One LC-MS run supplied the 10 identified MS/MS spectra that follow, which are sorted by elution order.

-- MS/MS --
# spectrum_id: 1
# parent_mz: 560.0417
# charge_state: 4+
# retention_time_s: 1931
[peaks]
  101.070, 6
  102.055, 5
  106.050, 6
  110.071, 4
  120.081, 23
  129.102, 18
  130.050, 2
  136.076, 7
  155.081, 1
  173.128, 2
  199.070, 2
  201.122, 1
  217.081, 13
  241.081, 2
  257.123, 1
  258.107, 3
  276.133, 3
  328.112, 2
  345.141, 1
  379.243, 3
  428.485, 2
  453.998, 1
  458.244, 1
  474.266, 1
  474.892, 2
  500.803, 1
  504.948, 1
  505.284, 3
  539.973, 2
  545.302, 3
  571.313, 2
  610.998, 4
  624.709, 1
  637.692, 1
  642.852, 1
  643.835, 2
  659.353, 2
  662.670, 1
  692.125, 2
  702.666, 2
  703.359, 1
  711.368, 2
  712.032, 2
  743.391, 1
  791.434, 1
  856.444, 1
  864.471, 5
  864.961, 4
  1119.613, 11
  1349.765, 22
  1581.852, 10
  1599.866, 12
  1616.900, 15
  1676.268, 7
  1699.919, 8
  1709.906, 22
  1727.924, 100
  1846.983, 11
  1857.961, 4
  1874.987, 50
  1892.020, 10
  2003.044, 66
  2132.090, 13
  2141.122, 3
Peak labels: y1 +S = 106.05 | y17^3 = 703.36 | b1 +[+42.0106]-S = 130.05 | b11 = 1349.77 | b12^3 +Y = 504.95 | b13 +S = 1599.87 | b14 +Q = 1727.92 | b14^2 = 864.47 | b15 +F = 1874.99 | b16 +Q = 2003.04 | b17 +E = 2132.09 | b17^3 = 711.37 | y2-H2O = 217.08 | y3-H2O = 345.14 | b13-H2O = 1581.85 | b13-H2O^2 = 791.43 | b14-H2O = 1709.91 | b15-NH3 = 1857.96 | a1 = 102.06 | a14 = 1699.92 | internal QE = 258.11 | internal QF = 276.13 | Q immonium = 101.07 | F immonium = 120.08 | Y immonium = 136.08
Best candidate: [+42.0106]-SRPVRNRKVVDYSQFQES
Est. probability: 0.90
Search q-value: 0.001
Organism: Mus musculus
Stretches of unproven order: R2-D11

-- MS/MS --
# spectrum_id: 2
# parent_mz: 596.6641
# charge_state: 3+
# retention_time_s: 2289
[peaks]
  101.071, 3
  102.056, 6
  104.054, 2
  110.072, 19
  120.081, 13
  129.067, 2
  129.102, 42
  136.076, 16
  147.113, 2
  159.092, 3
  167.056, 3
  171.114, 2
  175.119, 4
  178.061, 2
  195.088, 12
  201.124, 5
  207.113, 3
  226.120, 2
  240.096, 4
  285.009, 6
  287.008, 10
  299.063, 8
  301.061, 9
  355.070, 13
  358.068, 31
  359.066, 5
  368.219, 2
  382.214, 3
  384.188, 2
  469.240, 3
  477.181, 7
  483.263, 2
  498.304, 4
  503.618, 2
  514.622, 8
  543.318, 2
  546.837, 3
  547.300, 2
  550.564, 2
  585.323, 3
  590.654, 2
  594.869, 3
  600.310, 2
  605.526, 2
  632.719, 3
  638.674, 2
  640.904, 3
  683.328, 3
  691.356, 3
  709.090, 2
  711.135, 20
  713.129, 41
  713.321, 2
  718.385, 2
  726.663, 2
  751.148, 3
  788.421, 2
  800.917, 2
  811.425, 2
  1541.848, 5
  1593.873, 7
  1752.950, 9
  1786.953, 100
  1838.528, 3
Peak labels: y3 +HLD = 384.19 | y6 +AVE = 683.33 | y7 +K = 811.43 | y16 = 1593.87 | b2 +GH = 195.09 | b9^2 = 382.21 | b16 = 1541.85 | prec-H2O^3 = 590.65 | E immonium = 102.06 | H immonium = 110.07
Best candidate: GHGAKVAAALTKAVEHLD
Est. probability: 0.90
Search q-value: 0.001
Organism: Bos taurus
Stretches of unproven order: G1-H2, G3-A9, L10-T11, A13-E15, L17-D18

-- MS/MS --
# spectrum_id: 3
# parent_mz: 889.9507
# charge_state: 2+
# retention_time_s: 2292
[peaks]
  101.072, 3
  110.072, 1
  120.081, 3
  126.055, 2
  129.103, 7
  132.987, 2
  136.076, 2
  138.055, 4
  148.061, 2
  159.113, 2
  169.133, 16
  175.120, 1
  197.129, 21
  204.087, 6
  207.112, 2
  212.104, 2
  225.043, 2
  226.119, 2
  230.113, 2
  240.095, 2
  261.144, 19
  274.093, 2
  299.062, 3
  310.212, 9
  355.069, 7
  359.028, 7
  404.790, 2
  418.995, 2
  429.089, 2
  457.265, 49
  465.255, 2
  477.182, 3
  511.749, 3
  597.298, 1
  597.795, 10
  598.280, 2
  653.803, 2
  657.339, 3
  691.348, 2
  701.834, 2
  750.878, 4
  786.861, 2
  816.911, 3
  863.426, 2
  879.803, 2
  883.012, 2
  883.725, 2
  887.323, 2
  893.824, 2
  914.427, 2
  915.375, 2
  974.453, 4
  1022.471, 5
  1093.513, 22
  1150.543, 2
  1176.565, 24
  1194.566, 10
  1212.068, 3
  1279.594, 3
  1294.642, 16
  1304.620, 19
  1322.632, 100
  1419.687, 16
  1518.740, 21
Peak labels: y1 +E = 148.06 | y2 +L = 261.14 | y4 +PV = 457.27 | b2 +NP = 212.10 | b4 +PR = 465.26 | b6 +PE = 691.35 | b9 +TTE = 1022.47 | b9^2 = 511.75 | b10 +A = 1093.51 | b11 +T = 1194.57 | b11^2 = 597.80 | b12 +Q = 1322.63 | b13 +P = 1419.69 | b14 +V = 1518.74 | b11-H2O = 1176.57 | b12-H2O = 1304.62 | b13-NH3^2 = 701.83 | b14-H2O^2 = 750.88 | a12 = 1294.64 | internal PV-CO = 169.13 | internal PV = 197.13 | internal QP = 226.12 | internal TQ = 230.11 | internal PVL = 310.21 | Q immonium = 101.07
Best candidate: NPPRPETTEATQPVLE
Est. probability: 0.99
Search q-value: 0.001
Organism: Mus musculus
Stretches of unproven order: N1-P2, P3-R4, P5-E6, T7-E9

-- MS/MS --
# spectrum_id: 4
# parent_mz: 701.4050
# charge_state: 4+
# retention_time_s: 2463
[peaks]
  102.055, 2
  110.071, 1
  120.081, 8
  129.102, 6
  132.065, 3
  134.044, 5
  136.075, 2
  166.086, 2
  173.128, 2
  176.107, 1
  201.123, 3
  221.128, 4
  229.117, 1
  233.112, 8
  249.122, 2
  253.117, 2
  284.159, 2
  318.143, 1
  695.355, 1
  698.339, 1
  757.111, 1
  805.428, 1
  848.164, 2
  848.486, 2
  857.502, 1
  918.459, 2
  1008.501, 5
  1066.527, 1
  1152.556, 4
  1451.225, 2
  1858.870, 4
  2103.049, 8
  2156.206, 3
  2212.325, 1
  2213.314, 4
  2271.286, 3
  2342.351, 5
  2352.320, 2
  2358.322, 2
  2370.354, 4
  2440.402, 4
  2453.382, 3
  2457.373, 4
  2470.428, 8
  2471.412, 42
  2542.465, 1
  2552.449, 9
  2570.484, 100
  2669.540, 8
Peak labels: y1 +D = 134.04 | y2 +V = 233.11 | b2 +LS = 201.12 | b8 = 918.46 | b19 = 2213.31 | b20 +E = 2342.35 | b21 +E = 2471.41 | b22 +V = 2570.48 | b22^3 = 857.50 | b23 +V = 2669.54 | y20-H2O = 2370.35 | b3-H2O = 284.16 | b21-H2O = 2453.38 | b22-H2O = 2552.45 | a2 = 173.13 | internal DI = 229.12 | E immonium = 102.06
Best candidate: LSTLEMKDIKKTRKIKTVVEEVVD
Est. probability: 0.90
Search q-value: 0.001
Organism: Mus musculus
Stretches of unproven order: L1-S2, T3-D8, I9-V19

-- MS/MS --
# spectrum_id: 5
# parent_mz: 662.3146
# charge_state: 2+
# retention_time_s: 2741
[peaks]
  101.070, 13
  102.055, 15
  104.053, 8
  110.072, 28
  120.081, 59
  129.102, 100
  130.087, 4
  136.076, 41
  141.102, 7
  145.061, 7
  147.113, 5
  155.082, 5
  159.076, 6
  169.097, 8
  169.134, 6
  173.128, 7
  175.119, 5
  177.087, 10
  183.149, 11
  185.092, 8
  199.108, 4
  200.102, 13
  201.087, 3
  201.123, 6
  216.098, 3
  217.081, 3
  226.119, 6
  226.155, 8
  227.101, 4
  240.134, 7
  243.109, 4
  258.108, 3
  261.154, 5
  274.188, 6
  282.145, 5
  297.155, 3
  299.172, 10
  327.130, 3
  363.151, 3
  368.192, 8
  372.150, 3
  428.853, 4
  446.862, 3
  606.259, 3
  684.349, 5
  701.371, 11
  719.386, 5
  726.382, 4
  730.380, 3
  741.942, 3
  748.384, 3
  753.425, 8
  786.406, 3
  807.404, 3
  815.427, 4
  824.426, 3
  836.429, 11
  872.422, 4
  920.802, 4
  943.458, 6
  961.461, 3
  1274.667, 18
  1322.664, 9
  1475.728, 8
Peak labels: y2 +SA = 177.09 | y4 +EG = 363.15 | b2 +QA = 200.10 | b3 +V = 299.17 | b7 = 719.39 | b10 +GGQ = 961.46 | y2-H2O = 159.08 | y3-H2O = 216.10 | b3-NH3 = 282.15 | b4-H2O = 368.19 | b7-H2O = 701.37 | b10-H2O = 943.46 | a1 = 101.07 | internal GGQ = 243.11 | internal GGQE = 372.15 | E immonium = 102.06 | F immonium = 120.08
Best candidate: QAVSVSFGGQEGSA
Est. probability: 0.90
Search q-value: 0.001
Stretches of unproven order: Q1-A2, S4-F7, G8-Q10, E11-G12, S13-A14

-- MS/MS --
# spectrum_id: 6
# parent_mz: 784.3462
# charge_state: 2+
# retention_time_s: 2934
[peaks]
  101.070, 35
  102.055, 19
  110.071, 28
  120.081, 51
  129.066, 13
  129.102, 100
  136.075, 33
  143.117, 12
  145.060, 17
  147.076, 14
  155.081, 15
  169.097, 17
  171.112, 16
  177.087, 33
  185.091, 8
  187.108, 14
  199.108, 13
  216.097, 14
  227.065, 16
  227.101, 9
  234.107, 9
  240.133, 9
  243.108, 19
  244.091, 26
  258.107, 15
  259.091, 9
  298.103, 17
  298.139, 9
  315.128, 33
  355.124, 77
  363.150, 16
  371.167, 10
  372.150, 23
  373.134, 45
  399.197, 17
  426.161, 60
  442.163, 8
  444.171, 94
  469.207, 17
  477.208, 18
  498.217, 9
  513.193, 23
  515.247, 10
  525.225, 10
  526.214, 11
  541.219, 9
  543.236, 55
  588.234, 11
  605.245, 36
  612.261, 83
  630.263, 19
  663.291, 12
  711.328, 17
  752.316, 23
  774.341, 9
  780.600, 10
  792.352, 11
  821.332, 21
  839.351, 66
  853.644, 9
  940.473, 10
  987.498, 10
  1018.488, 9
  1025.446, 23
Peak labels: y2 +SA = 177.09 | y3 +G = 234.11 | y4 +E = 363.15 | y7 +GGQ = 605.25 | y8 +F = 752.32 | y9 +S = 839.35 | y11 +SV = 1025.45 | b3 +EDQ = 373.13 | b4 +A = 444.17 | b5 +V = 543.24 | b6 +S = 630.26 | y3-H2O = 216.10 | y7-NH3 = 588.23 | y9-H2O = 821.33 | b2-H2O = 227.07 | b3-H2O = 355.12 | b4-H2O = 426.16 | b5-H2O = 525.23 | b5-NH3 = 526.21 | b6-H2O = 612.26 | b7-H2O = 711.33 | a1 = 102.06 | a5 = 515.25 | internal AV-CO = 143.12 | internal GS = 145.06 | internal VS-H2O = 169.10 | internal AV = 171.11 | internal VS = 187.11 | internal GGQ = 243.11 | internal DQ = 244.09 | internal QE = 258.11 | internal DQA = 315.13 | internal GGQE = 372.15 | Q immonium = 101.07 | F immonium = 120.08
Best candidate: EDQAVSVSFGGQEGSA
Est. probability: 0.99
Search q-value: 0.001
Organism: Mus musculus
Stretches of unproven order: E1-Q3, G10-Q12, S15-A16

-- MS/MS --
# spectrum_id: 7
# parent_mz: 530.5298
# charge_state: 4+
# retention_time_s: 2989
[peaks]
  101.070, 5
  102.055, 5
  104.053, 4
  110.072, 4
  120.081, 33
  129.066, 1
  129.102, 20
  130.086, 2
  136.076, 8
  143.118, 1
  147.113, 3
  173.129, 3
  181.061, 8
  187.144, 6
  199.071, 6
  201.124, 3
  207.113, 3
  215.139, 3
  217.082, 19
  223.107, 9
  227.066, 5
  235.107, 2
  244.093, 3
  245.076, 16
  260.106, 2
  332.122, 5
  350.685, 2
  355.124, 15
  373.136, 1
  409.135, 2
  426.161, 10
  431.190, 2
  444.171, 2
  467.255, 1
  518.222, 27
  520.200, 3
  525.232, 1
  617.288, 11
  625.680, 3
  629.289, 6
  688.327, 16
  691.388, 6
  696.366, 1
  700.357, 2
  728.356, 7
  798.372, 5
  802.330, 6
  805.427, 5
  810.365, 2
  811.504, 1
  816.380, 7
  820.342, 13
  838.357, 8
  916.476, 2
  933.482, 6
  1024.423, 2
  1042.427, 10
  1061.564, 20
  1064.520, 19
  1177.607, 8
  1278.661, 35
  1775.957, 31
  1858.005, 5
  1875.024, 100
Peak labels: y1 +K = 147.11 | y5 = 691.39 | y6 +N = 805.43 | y7 +Q = 933.48 | y8 +M = 1064.52 | y9 +I = 1177.61 | y10 +T = 1278.66 | y14 = 1775.96 | y15 +V = 1875.02 | y15^3 = 625.68 | b2 +DE = 245.08 | b5 +VER = 629.29 | b6 +V = 728.36 | y1-H2O = 129.10 | y1-NH3 = 130.09 | y15-NH3 = 1858.01 | b2-H2O = 227.07 | a2 = 217.08 | a6 = 700.36 | internal IT-CO = 187.14 | internal IT = 215.14 | internal MQ = 260.11 | Q immonium = 101.07 | E immonium = 102.06 | M immonium = 104.05 | Y immonium = 136.08
Best candidate: DEVERVITIMQNPRQYK
Est. probability: 0.99
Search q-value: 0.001
Stretches of unproven order: D1-E2, E4-R5, P13-Y16

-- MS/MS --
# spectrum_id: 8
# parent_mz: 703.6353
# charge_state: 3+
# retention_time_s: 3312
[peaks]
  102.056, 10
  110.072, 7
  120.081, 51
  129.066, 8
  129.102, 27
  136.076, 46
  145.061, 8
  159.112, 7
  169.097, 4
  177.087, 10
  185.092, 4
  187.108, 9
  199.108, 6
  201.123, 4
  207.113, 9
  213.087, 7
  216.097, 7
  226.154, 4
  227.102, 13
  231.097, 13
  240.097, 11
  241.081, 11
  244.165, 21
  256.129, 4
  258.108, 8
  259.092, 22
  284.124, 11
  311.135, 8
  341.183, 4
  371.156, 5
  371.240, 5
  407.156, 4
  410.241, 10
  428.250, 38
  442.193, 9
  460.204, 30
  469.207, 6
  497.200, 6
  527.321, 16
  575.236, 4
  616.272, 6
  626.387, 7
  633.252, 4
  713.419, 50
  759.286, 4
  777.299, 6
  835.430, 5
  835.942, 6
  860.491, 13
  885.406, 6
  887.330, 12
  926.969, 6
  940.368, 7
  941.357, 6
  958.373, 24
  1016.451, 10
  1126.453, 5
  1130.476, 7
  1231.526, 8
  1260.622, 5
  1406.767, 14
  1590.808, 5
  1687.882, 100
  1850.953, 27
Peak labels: y2 +SA = 177.09 | y5 +PEG = 460.20 | y6 +D = 575.24 | b2 +EQ = 258.11 | b7 = 759.29 | b8 +Q = 887.33 | b9 +A = 958.37 | y3-H2O = 216.10 | y5-H2O = 442.19 | b2-H2O = 240.10 | b2-NH3 = 241.08 | b3-H2O = 311.14 | b5-H2O = 497.20 | b9-H2O = 940.37 | b9-NH3 = 941.36 | b11-H2O = 1126.45 | a1 = 102.06 | internal PEG = 284.12 | internal PEGS = 371.16 | internal SFGD = 407.16 | F immonium = 120.08
Best candidate: EQAGEEDQAVSVSFGDPEGSA
Est. probability: 0.90
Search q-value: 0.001
Organism: Mus musculus
Stretches of unproven order: E1-Q2, A3-D7, V10-G15, P17-G19, S20-A21

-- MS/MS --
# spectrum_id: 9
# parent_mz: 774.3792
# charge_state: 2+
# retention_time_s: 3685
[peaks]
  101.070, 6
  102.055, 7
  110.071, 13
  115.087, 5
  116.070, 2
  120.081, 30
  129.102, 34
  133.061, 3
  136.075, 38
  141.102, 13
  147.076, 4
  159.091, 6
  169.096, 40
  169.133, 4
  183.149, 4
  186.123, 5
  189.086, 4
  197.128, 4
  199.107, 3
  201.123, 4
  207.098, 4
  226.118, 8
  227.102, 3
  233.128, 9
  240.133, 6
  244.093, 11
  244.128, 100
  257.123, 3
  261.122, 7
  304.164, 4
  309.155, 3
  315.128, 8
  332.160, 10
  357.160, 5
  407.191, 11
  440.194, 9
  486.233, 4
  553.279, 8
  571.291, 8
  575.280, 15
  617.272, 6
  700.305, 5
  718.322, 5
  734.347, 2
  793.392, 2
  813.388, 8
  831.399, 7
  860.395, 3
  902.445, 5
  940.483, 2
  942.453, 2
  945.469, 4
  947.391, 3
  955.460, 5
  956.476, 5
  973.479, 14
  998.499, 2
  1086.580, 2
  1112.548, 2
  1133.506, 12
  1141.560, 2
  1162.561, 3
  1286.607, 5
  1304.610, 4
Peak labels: y2 +AG = 147.08 | y3 +P = 244.13 | y4 +Y = 407.19 | y6 +PA = 575.28 | b3 +AAP = 240.13 | b9 = 860.40 | b10 +I = 973.48 | b12 +PA = 1141.56 | y3-H2O = 226.12 | y9-H2O = 902.45 | b10-H2O = 955.46 | a2 = 115.09 | internal APY = 332.16 | internal PGAM = 357.16 | internal PYPGA = 486.23 | internal PGAMTI = 571.29 | internal PYPGAM = 617.27 | Y immonium = 136.08
Best candidate: AAPYPGAMTIPAYPAG
Est. probability: 0.90
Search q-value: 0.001
Organism: Mus musculus
Stretches of unproven order: A1-P3, Y4-T9, P11-A12, A15-G16

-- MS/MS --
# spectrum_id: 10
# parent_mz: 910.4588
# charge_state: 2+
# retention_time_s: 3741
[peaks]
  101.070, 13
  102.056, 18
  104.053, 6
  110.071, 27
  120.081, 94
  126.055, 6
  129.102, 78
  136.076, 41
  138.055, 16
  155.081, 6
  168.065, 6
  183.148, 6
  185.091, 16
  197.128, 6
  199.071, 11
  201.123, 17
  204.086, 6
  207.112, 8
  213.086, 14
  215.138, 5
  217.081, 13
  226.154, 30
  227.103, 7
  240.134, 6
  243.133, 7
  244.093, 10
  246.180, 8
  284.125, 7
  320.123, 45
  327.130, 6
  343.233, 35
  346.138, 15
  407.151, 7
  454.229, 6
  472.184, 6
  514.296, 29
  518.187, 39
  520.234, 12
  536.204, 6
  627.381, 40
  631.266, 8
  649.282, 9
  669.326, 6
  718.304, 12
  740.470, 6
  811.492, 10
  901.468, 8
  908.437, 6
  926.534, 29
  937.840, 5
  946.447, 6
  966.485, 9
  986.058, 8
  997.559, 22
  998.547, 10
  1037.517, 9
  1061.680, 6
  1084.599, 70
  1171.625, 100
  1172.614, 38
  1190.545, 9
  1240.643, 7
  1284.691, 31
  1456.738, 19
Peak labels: y2 +KV = 246.18 | y3 +P = 343.23 | y5 +GN = 514.30 | y6 +L = 627.38 | y7 +I = 740.47 | y8 +A = 811.49 | y9 +D = 926.53 | y10 +A = 997.56 | y11 +S = 1084.60 | y12 +S = 1171.63 | y13 +L = 1284.69 | y15 +GD = 1456.74 | b2 +ES = 217.08 | b5 +FGD = 536.20 | b6 +L = 649.28 | b2-H2O = 199.07 | b3-H2O = 346.14 | b5-H2O = 518.19 | b6-H2O = 631.27 | b7-H2O = 718.30 | a1 = 102.06 | prec-H2O^2 = 901.47 | internal LS = 201.12 | internal PK = 226.15 | internal FGD = 320.12 | F immonium = 120.08
Best candidate: ESFGDLSSADAILGNPKV
Est. probability: 0.99
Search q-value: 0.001
Organism: Bos taurus
Stretches of unproven order: E1-S2, G4-D5, G14-N15, K17-V18

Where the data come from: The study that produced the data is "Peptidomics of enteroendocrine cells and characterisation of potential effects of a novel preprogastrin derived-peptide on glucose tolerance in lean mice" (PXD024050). The biological material was derived from Mus musculus. The workflow contained no protease digestion step. Tandem mass spectra were obtained on Q Exactive.